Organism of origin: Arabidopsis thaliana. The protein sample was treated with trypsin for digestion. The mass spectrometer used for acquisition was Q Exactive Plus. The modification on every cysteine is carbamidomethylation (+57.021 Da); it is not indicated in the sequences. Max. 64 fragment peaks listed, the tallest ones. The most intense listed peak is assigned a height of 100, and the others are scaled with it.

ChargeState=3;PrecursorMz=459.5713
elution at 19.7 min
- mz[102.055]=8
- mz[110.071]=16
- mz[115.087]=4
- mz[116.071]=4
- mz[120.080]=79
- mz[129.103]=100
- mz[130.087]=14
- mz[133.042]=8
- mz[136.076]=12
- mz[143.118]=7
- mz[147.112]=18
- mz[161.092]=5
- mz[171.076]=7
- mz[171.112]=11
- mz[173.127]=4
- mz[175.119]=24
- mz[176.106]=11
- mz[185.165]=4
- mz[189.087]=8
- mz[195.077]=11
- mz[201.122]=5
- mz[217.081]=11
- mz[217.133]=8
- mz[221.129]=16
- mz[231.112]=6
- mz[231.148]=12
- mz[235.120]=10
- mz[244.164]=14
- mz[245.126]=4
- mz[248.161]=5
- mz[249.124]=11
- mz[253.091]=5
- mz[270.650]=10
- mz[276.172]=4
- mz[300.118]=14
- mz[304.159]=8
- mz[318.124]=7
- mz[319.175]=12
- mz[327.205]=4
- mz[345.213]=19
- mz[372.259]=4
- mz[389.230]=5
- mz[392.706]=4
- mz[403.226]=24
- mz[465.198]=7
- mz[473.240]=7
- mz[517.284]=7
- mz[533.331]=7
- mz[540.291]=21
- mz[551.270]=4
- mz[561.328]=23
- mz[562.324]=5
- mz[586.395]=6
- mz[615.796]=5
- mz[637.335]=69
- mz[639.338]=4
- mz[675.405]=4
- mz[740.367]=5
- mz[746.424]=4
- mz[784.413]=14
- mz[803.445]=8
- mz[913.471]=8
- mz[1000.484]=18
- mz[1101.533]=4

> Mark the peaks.
- immonium F, 120.080
- y5, 637.335
- y3, 403.226
- y1, 175.119
- y4, 540.291
- y8, 1000.484
- immonium H, 110.071
- y6, 784.413
- y5^2, 319.175
- y4^2, 270.650
- y2, 304.159
- immonium E, 102.055
- internal FTSE, 465.198
- b6, 740.367
- y10-H2O^2, 615.796
- y6^2, 392.706
- y9, 1101.533
- y9^2, 551.270
- b2, 276.172

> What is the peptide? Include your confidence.
1. KFTSEFPHVER (99%)